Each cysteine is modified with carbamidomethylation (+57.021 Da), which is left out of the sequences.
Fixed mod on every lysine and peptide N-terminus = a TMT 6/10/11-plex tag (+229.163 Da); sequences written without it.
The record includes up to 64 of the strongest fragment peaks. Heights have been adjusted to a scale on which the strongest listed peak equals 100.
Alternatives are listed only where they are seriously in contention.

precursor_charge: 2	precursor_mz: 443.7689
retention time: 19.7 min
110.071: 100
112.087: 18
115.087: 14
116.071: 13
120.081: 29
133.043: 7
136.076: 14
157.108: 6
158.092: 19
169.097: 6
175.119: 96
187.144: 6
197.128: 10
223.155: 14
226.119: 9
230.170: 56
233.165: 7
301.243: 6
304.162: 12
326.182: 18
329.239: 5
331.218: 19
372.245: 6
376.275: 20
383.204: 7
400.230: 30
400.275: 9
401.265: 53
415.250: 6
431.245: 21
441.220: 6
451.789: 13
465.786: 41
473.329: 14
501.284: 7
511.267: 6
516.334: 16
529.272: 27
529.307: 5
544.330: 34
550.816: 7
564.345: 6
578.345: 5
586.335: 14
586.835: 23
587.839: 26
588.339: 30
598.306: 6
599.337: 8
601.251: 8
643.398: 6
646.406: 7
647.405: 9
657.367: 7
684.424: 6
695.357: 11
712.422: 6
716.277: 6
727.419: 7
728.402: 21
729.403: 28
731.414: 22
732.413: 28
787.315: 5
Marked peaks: 175.12 = y1; 431.25 = b3; 544.33 = b4; 712.42 = b6; 157.11 = y1-H2O; 158.09 = y1-NH3; 326.18 = y3-NH3; 516.33 = a4; 684.42 = a6; 112.09 = R-NH3 immonium; 230.17 = cleaved tag
Leading candidate: GGSLPAR (confidence 0.60)
Precursor neutral mass: 885.523 Da

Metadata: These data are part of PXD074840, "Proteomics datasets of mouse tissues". The sample derives from Mus musculus. Conditions of this sample: strain: C57BL/6N; sex: male and female mixed in TMT set. The proteins were cleaved with trypsin. Setup: Orbitrap Exploris 240, HCD.